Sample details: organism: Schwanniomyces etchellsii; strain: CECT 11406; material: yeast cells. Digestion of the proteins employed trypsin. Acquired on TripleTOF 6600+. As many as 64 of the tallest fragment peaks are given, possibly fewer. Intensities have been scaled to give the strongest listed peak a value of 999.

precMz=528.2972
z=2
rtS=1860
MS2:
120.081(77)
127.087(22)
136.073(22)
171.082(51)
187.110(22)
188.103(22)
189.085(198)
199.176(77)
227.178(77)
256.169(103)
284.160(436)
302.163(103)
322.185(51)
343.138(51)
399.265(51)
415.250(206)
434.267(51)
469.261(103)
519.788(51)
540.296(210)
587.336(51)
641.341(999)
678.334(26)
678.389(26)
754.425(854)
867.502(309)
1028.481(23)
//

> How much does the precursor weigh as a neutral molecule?
The value is 1054.580 Da, the product of (m/z − 1.00728) and 2.

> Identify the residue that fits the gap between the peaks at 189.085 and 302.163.
The distance between the peaks is 113.078, which fits the residue mass of leucine or isoleucine (L/I), 113.084.

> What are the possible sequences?
STIITAFFR
Match confidence: 99%

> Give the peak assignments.
641.34 y5, 754.43 y6, 284.16 b3-H2O, 867.50 y7, 540.30 y4, 415.25 b4, 189.09 b2, 302.16 b3, 469.26 y3, 120.08 immonium F, 322.19 y2, 519.79 precursor-NH3++, 587.34 b6

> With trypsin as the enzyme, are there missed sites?
No, none.

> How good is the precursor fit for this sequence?
The m/z should be 528.2978 in theory, so the error is -1.2 ppm.

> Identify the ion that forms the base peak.
You are looking at y5 at m/z 641.341, which corresponds to the last 5 residues (TAFFR), charge 1+.

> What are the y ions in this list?
y2, y3, y4, y5, y6 and y7.